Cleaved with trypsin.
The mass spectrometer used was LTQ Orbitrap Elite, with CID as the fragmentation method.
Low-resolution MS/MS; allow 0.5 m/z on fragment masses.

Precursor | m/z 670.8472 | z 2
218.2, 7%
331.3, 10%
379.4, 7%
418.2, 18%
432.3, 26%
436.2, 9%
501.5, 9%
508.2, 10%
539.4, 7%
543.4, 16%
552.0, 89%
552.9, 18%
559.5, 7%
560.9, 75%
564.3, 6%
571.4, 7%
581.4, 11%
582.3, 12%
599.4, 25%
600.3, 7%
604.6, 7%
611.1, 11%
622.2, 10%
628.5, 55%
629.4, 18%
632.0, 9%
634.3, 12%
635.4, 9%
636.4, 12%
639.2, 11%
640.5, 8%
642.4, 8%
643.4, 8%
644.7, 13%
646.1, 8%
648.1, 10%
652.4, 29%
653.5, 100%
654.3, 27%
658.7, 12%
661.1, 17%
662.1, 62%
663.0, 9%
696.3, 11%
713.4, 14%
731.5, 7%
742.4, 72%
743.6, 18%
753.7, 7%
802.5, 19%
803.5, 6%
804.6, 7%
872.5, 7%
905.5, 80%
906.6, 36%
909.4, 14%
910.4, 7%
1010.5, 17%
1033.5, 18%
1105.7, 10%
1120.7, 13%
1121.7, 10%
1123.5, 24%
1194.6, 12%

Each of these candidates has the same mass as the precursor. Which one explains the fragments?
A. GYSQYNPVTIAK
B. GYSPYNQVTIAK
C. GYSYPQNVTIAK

Answer: A

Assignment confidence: high
Fragment annotation: 218.2 y2; 331.3 y3; 418.2 b4-H2O; 432.3 y4; 436.2 b4; 552.0 y10-H2O^2; 560.9 y10^2; 571.4 a5; 582.3 b5-NH3; 599.4 b5; 600.3 b5 iso1; 628.5 y6; 629.4 y6 iso1; 642.4 y11^2; 662.1 precursor-H2O^2; 696.3 b6-NH3; 713.4 b6; 742.4 y7; 743.6 y7 iso1; 905.5 y8; 906.6 y8 iso1; 909.4 b8; 910.4 b8 iso1; 1010.5 b9; 1033.5 y9; 1120.7 y10; 1121.7 y10 iso1; 1123.5 b10; 1194.6 b11